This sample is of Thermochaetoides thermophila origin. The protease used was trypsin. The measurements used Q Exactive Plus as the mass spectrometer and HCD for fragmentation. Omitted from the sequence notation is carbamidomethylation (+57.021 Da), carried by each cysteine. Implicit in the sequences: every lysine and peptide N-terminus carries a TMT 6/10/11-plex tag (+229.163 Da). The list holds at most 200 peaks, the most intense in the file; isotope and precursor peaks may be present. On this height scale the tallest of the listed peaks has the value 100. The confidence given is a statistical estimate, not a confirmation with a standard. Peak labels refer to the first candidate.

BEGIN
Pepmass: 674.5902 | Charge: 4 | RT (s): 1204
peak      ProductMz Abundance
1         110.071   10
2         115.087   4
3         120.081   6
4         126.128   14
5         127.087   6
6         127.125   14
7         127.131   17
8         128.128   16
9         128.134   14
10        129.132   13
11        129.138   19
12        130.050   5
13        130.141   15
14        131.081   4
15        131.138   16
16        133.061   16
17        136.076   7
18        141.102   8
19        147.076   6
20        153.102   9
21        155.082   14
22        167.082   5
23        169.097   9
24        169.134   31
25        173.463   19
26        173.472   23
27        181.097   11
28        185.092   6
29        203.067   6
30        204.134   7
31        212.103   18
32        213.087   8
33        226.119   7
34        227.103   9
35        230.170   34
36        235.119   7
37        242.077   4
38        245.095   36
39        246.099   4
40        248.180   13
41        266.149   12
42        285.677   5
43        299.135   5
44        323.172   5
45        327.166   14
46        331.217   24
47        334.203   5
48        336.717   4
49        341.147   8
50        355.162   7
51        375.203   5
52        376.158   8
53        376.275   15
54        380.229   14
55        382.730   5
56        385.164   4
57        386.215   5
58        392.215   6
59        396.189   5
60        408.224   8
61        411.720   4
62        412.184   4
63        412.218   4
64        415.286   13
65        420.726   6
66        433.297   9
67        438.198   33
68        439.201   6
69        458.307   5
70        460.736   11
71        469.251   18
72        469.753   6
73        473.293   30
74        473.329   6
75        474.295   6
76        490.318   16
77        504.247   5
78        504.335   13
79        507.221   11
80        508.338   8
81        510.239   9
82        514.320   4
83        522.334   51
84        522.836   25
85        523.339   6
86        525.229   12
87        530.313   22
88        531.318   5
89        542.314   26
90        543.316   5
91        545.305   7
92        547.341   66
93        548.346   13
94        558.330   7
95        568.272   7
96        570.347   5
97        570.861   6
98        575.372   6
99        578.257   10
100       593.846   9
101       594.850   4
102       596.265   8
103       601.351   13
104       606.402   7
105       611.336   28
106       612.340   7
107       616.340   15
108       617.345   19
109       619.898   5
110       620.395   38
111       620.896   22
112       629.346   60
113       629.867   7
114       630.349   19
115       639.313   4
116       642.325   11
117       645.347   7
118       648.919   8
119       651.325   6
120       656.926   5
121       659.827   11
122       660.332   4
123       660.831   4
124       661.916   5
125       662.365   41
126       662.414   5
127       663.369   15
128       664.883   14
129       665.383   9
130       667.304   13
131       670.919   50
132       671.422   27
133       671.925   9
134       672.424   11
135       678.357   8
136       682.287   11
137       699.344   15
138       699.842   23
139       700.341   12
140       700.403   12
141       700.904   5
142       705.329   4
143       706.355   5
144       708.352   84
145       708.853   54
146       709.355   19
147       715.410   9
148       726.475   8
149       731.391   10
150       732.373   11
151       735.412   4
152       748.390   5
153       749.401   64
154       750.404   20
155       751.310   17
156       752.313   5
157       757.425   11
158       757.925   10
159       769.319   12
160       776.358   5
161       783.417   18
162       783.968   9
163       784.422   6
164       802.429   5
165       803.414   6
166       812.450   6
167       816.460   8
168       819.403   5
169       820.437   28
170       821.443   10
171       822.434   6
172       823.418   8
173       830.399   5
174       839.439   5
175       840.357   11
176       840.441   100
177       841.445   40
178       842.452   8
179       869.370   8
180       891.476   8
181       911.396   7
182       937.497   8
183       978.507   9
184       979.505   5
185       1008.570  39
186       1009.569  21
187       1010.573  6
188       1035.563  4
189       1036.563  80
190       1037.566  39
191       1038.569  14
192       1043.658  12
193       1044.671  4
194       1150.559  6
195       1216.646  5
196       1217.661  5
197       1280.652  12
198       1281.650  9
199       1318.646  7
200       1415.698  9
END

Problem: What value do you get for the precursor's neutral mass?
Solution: 2694.332 Da; that is (m/z − 1.00728) times 4.

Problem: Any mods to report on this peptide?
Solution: Yes, the following: oxidation on M11.

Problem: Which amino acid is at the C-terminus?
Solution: It is asparagine (N).

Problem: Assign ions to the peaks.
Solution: 126.128 (tag reporter), 127.087 (int(PG-CO)), 127.125 (tag reporter), 127.131 (tag reporter), 128.128 (tag reporter), 128.134 (tag reporter), 129.132 (tag reporter), 129.138 (tag reporter), 130.141 (tag reporter), 131.138 (tag reporter), 133.061 (y1), 141.102 (int(PA-CO)), 155.082 (int(PG)), 167.082 (int(SP-H2O)), 169.097 (int(PA)), 185.092 (int(SP)), 203.067 (int(DS)), 212.103 (int(PN)), 226.119 (int(PAG)), 230.170 (tag ion), 245.095 (int(PM(ox))), 246.099 (int(PM(ox)) 13C), 266.149 (int(PPA)), 299.135 (int(PNS)), 323.172 (y4-NH3²⁺), 331.217 (b1), 341.147 (int(PAGD)), 375.203 (y5²⁺), 396.189 (int(PNSP)), 408.224 (int(PGGPV)), 415.286 (int(GK)), 438.198 (int(PPAGD)), 439.201 (int(PM(ox)PP)), 473.293 (y2-NH3), 474.295 (y2-NH3 13C), 490.318 (y2), 510.239 (int(PM(ox)PPA)), 514.320 (a3), 525.229 (int(PPAGDS)), 530.313 (y3-NH3), 531.318 (y3-NH3 13C), 542.314 (b3), 543.316 (b3 13C), 547.341 (y3), 548.346 (y3 13C), 601.351 (a4), 611.336 (b4-H2O), 612.340 (b4-H2O 13C), 617.345 (int(SDGK)), 629.346 (b4), 630.349 (b4 13C), 645.347 (y4-NH3), 659.827 (y12²⁺), 660.332 (y12²⁺ 13C), 660.831 (y12²⁺ 13C2), 662.365 (y4), 663.369 (y4 13C), 699.344 (y13-H2O²⁺), 699.842 (y13-NH3²⁺), 700.341 (y13-NH3²⁺ 13C), 708.352 (y13²⁺), 708.853 (y13²⁺ 13C), 709.355 (y13²⁺ 13C2), 731.391 (y5-H2O), 732.373 (y5-NH3), 749.401 (y5), 750.404 (y5 13C), 783.417 (b6), 784.422 (b6 13C), 802.429 (y6-H2O), 803.414 (y6-NH3), 812.450 (a7), 820.437 (y6), 821.443 (y6 13C), 822.434 (b7-H2O), 823.418 (b7-NH3), 830.399 (y15²⁺), 840.441 (b7), 841.445 (b7 13C), 842.452 (b7 13C2), 891.476 (y7), 937.497 (b8), 978.507 (y8), 979.505 (y8 13C), 1008.570 (a9), 1009.569 (a9 13C), 1010.573 (a9 13C2), 1036.563 (b9), 1037.566 (b9 13C), 1038.569 (b9 13C2), 1150.559 (y10), 1216.646 (b11-CH4SO), 1280.652 (b11), 1281.650 (b11 13C), 1318.646 (y12), 1415.698 (y13)

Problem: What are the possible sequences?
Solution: TPNSPGGPVPM(ox)PPAGDSAASDGKN (99%)